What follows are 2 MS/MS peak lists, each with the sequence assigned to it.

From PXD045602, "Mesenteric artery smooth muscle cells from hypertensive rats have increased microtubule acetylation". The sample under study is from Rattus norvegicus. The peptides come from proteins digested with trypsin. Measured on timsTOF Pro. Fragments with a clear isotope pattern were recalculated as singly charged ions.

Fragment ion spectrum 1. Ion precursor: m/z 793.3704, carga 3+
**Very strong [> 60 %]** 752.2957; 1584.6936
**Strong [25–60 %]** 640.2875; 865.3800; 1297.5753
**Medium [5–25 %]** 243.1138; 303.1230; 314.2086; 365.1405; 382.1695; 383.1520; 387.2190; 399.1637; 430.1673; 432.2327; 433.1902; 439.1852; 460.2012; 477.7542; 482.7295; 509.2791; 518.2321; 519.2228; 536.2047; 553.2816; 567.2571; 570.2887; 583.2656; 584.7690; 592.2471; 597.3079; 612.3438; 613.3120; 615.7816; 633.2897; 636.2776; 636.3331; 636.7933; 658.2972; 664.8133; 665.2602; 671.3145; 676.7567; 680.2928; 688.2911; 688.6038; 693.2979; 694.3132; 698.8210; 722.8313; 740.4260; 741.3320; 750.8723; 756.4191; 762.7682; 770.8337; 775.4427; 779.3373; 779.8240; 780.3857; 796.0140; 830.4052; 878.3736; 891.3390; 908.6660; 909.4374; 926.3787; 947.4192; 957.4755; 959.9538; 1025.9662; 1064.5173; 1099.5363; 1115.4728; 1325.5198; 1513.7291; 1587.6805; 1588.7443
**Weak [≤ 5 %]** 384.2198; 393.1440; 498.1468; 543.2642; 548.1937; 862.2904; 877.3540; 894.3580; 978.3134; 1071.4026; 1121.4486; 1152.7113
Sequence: LSQMQTHVSDTSVVLSM[Oxidation]DNNR
Assignment confidence: probable
Peaks accounted for:
  433.1902 y7++
  482.7295 y8++
  518.2321 y4
  567.2571 y10-NH3++
  658.2972 b12++
  665.2602 y5
  671.3145 b6-H2O
  698.8210 b13-H2O++
  752.2957 y6
  865.3800 y7
  947.4192 y8-NH3
  959.9538 y17++
  1297.5753 b12-H2O
  1513.7291 b14

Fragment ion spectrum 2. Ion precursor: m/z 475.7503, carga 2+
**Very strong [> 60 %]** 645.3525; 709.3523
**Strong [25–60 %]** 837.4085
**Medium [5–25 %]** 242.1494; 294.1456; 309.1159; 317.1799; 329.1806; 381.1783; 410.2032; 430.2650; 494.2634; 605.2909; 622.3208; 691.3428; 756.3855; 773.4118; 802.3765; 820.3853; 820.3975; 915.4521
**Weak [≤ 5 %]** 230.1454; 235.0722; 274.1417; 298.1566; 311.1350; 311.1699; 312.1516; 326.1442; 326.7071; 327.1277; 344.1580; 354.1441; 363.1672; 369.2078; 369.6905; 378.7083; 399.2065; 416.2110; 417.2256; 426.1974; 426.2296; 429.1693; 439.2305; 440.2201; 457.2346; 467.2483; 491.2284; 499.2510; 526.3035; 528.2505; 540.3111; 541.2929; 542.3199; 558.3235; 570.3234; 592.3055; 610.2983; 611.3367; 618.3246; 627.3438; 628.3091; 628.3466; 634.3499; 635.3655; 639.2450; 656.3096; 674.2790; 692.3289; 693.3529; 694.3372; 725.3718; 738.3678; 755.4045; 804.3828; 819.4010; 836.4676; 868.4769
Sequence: LQSQLSM[Oxidation]K
Assignment confidence: confident
Peaks accounted for:
  235.0722 SM[Oxidation] internal
  242.1494 b2
  294.1456 y2
  311.1699 b3-H2O
  312.1516 b3-NH3
  317.1799 y3-CH4SO
  326.1442 QSQ-H2O internal
  329.1806 b3
  344.1580 QSQ internal
  363.1672 y3-H2O
  381.1783 y3
  410.2032 y7-H2O++
  416.2110 SQLS internal
  430.2650 y4-CH4SO
  439.2305 b4-H2O
  457.2346 b4
  494.2634 y4
  558.3235 y5-CH4SO
  570.3234 b5
  605.2909 y5-NH3
  622.3208 y5
  645.3525 y6-CH4SO
  691.3428 y6-H2O
  692.3289 y6-NH3
  709.3523 y6
  773.4118 y7-CH4SO
  804.3828 b7
  819.4010 y7-H2O
  820.3853 y7-NH3
  837.4085 y7